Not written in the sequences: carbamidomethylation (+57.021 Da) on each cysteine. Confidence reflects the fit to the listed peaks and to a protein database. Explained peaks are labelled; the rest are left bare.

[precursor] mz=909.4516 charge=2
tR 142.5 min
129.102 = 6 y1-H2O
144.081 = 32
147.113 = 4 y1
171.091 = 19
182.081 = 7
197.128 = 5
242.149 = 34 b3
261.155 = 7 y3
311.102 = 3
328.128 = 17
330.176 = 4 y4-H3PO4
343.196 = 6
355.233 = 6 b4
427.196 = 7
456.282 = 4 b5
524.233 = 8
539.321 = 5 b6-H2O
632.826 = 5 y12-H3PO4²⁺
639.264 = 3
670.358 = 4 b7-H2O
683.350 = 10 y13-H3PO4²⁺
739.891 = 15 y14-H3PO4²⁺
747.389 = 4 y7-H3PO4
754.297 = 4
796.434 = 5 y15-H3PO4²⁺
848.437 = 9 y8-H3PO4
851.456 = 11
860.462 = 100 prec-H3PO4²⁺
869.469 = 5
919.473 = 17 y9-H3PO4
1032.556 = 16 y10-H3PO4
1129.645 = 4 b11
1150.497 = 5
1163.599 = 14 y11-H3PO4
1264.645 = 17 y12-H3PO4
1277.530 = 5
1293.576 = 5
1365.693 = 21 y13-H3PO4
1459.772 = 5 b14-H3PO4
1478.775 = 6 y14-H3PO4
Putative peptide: GAILTTMLATRNFS[Phospho]GGK, 0.95
PTMs: phosphorylation on S14
Theoretical neutral mass: 1816.8907 Da
Bond coverage: 6 of 16
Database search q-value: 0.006
Protein match: Calcium/calmodulin-dependent protein kinase type II subunit alpha (CAMK2A, Q9UQM7)
Residues: 301-317
Observed mass: 1816.889 Da

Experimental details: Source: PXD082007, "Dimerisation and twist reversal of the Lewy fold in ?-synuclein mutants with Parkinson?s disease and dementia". Derived from Homo sapiens. Experimental condition: material: brain; extract: sarkosyl-insoluble fraction; method: label-free LC-MS/MS, Q Exactive Plus. Protein digestion was performed with trypsin. The experiment used HCD for fragmentation.